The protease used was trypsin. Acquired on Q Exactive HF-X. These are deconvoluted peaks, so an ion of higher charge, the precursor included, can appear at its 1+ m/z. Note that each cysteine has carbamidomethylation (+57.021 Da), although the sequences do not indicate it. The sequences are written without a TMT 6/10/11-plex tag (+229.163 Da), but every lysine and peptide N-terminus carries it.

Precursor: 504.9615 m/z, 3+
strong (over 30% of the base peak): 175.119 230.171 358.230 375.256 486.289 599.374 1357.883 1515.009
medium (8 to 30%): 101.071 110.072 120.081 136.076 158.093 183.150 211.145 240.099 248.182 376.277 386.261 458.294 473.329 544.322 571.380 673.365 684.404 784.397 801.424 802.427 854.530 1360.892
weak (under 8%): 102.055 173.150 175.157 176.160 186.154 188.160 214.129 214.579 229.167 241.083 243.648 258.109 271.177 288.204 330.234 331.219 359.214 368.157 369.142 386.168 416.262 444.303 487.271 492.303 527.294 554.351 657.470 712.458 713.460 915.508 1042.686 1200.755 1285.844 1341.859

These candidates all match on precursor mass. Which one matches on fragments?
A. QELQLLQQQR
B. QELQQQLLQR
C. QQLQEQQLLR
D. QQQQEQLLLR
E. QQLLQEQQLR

Best fit: E
Matched b and y fragment ions: 3 for A, 4 for B, 5 for C, 4 for D and 10 for E.

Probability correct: 0.99
Ion assignments: 175.119: y1, 288.204: y2, 416.262: y3, 544.322: y4, 673.365: y5, 801.424: y6, 358.230: b1, 486.289: b2, 599.374: b3, 712.458: b4, 158.093: y1-NH3, 271.177: y2-NH3, 527.294: y4-NH3, 784.397: y6-NH3, 330.234: a1, 458.294: a2, 571.380: a3, 368.157: internal-QEQ-H2O, 386.168: internal-QEQ, 101.071: imm(Q), 102.055: imm(E), 230.171: tag ion